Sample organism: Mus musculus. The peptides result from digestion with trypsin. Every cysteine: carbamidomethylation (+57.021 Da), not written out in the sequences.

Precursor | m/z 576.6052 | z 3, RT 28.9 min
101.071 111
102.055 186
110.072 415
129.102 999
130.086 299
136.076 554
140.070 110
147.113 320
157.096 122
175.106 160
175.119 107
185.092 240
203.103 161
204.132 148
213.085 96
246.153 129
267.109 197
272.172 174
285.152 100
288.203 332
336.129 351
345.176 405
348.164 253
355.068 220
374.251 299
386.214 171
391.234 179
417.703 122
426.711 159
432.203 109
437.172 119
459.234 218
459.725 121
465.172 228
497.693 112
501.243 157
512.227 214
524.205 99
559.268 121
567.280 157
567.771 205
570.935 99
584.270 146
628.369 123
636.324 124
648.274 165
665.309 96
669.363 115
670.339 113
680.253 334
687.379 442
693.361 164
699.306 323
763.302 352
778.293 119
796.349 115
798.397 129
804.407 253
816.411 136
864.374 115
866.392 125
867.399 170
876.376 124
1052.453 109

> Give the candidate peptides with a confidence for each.
VKEHQETLDM[Oxidation]DNPR
Confidence in the match: 0.99

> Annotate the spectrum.
101.071 = imm Q, 102.055 = imm E, 110.072 = imm H, 175.119 = y1, 272.172 = y2, 386.214 = y3, 417.703 = b7-H2O^2+, 426.711 = b7^2+, 501.243 = y4, 570.935 = precursor-NH3^3+, 648.274 = y5, 699.306 = y6-CH4SO, 763.302 = y6, 876.376 = y7